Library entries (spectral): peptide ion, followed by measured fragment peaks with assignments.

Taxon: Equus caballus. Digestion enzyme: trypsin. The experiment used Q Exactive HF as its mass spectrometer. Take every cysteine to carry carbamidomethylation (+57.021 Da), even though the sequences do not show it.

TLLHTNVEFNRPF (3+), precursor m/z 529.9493
130.086/15.2 142.123/5.6 143.118/5.2 147.113/16.3 158.096/14.4 166.061/11.0 169.134/4.9 171.113/10.2
175.087/15.9 186.091/10.1 187.135/4.0 187.144/100.0(a2) 199.108/6.2 203.118/47.6 215.139/17.1(b2) 223.156/6.3
230.150/4.7 231.113/21.5 234.124/13.6 239.114/13.4 248.161/27.5 251.150/42.2 254.125/18.7 263.140/27.6(y2)
267.117/63.8 271.145/12.4 282.145/12.2 295.112/25.6 303.547/12.7 303.568/5.1 316.202/5.6 334.187/5.2(internal-LHT-H2O)
344.197/16.0 349.208/5.7 352.198/4.4(internal-LHT) 353.157/10.7(internal-HTN) 359.192/10.2 392.230/4.0 401.192/4.5 402.215/4.4(y3-NH3)
408.195/21.5 418.220/16.6(internal-FNR) 419.239/5.7(y3) 428.250/17.2 437.287/6.2(a4) 446.261/67.4 452.225/4.7(internal-HTNV) 465.280/10.4(b4)
466.241/5.6(internal-LHTN) 516.255/4.6(y4-NH3) 533.284/36.3(y4) 552.314/9.8 565.308/4.2 566.329/4.6(b5) 593.327/5.8 650.351/34.5
662.360/14.4(b6-H2O) 680.352/79.6(y5) 763.434/21.6 791.385/10.7(y6-H2O) 809.394/26.7(y6) 920.485/11.0 1022.501/4.7(y8) 1123.556/13.5(y9)
Confidence: 98%